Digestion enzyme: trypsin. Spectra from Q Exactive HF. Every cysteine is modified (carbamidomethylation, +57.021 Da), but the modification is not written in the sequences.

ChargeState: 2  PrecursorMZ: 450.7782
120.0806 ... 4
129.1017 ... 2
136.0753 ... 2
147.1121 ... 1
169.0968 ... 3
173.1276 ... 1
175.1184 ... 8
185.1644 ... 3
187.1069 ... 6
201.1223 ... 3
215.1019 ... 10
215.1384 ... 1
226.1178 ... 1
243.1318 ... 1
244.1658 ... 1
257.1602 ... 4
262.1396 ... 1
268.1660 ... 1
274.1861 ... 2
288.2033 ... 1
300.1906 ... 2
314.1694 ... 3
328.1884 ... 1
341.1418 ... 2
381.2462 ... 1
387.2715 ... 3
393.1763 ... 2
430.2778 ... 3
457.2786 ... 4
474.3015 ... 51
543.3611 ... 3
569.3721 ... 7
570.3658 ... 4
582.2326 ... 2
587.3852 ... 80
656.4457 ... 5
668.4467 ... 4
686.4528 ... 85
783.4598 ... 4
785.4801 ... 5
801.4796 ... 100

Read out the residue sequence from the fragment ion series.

Precursor record: m/z 450.7782 | charge 2+ | neutral mass 899.542 Da.

y series read C-terminus first; origin at water plus a proton (19.018):
y1 175.1184: +156.1006 = R
y2 274.1861: +99.0677 = V
y3 387.2715: +113.0854 = L/I
y4 474.3015: +87.0300 = S
y5 587.3852: +113.0837 = L/I
y6 686.4528: +99.0676 = V
y7 801.4796: +115.0268 = D
The whole peptide (MH+) lies 99.07 above the last y ion, matching V

b ladder, starting at 1.007 for a proton, read from the N-terminus:
b2 215.1019: +214.0946 = maybe D + V; order not shown
b3 314.1694: +99.0675 = V

Record: peptide VDVLSLVR, matched; mass 899.544 Da, calculated. Telling L from I takes more than these masses.

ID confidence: 99%
Peaks accounted for:
internal LS-CO 173.1276
y1 175.1184
a2 187.1069
internal LS 201.1223
b2 215.1019
y2-NH3 257.1602
y2 274.1861
internal VLS 300.1906
b3 314.1694
y3 387.2715
y4-NH3 457.2786
y4 474.3015
y5-H2O 569.3721
y5 587.3852
y6-H2O 668.4467
y6 686.4528
y7 801.4796